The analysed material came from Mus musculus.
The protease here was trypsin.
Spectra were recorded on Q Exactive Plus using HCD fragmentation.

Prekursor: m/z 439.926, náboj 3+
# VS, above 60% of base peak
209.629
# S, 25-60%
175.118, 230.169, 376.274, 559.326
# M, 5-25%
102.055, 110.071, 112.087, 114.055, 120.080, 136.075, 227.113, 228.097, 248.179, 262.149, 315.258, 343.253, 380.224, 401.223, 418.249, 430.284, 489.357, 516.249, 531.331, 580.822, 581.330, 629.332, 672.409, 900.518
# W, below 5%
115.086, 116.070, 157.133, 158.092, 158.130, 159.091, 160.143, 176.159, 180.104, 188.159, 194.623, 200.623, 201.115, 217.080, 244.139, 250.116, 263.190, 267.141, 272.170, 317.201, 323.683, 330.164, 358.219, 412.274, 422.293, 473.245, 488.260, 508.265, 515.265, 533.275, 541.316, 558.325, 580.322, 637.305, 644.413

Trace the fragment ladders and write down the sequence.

Converting the precursor at m/z 439.926 (3+) to neutral mass gives 1316.756 Da.

y ladder as read from the C-terminus, with water plus a proton (19.018) as the base:
y1 175.118: +156.100 = R
y3 418.249: +243.131 = perhaps R + S (order unknown)
y4 533.275: +115.026 = D
The last y ion falls 784.49 short of MH+, which corresponds to a gap (residues unknown)

Start at 1.007 (a proton) and follow the b series from the N-terminus:
b1 343.253: +342.246 = L/I with the terminal +229.16
b2 430.284: +87.031 = S
b3 559.326: +129.042 = E
b4 672.409: +113.083 = L/I
b6 900.518: +228.109 = perhaps D + L/I, or E + V, or M + P (order unknown)
The gap from the last b ion to the whole peptide (MH+, less water) is 399.23, which corresponds to a gap (residues unknown)

The complement of y 533.275 lies 113.09 from b 672.409: L/I

That gives [TMT6plex]-LSELLD(243.131 Da)R; these steps do not settle the rest. Read L as L or I.

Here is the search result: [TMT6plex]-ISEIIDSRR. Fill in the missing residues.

243.131 Da is SR, whose residues add up to 243.133.
Calculated mass 1316.762 Da; observed 1316.756 Da.

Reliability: firm, 99%
Fragment assignments: 175.118 [y1] | 418.249 [y3] | 209.629 [y3++] | 533.275 [y4] | 267.141 [y4++] | 323.683 [y5++] | 380.224 [y6++] | 488.260 [y8++] | 343.253 [b1] | 430.284 [b2] | 559.326 [b3] | 672.409 [b4] | 900.518 [b6] | 158.092 [y1-NH3] | 401.223 [y3-NH3] | 200.623 [y3-H2O++] | 201.115 [y3-NH3++] | 515.265 [y4-H2O] | 516.249 [y4-NH3] | 629.332 [y5-NH3] | 412.274 [b2-H2O] | 541.316 [b3-H2O] | 315.258 [a1] | 531.331 [a3] | 644.413 [a4] | 217.080 [internal SE] | 244.139 [internal SR] | 330.164 [internal SEI] | 102.055 [E immonium] | 112.087 [R-NH3 immonium] | 230.169 [whole tag]